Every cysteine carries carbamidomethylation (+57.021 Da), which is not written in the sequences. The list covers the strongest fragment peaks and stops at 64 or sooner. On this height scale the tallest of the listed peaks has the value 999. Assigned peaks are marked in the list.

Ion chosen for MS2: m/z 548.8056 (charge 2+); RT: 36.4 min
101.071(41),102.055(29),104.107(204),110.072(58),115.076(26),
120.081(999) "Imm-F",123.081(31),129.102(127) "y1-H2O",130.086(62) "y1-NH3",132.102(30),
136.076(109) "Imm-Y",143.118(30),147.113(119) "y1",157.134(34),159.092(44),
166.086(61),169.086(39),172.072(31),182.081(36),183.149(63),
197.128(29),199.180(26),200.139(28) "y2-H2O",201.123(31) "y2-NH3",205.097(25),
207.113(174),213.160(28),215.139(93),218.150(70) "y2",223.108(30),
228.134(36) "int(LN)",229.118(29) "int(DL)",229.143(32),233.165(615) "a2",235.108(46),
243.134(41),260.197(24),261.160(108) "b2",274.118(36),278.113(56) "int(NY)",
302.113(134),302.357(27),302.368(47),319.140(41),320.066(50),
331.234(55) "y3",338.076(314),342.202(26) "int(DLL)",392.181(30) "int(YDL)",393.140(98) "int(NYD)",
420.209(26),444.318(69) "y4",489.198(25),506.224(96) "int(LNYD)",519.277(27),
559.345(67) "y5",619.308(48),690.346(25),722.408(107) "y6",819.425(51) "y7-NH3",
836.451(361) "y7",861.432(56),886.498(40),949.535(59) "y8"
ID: FLNYDLLAK
P(correct): 99%
Mods: none | Theoretical neutral mass: 1095.5964 Da | Precursor error: +0.2 ppm | Explained intensity: 61% | Cleavages seen: 8 of 8 | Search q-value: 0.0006 | Measured neutral mass: 1095.597 Da | Specificity: one end was not made by the enzyme | Residues the ladder does not order: none

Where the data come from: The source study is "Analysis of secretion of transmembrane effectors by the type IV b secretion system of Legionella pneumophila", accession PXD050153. The specimen is from Legionella pneumophila. Protease for the digest: trypsin. Fragmentation: HCD; instrument: Q Exactive.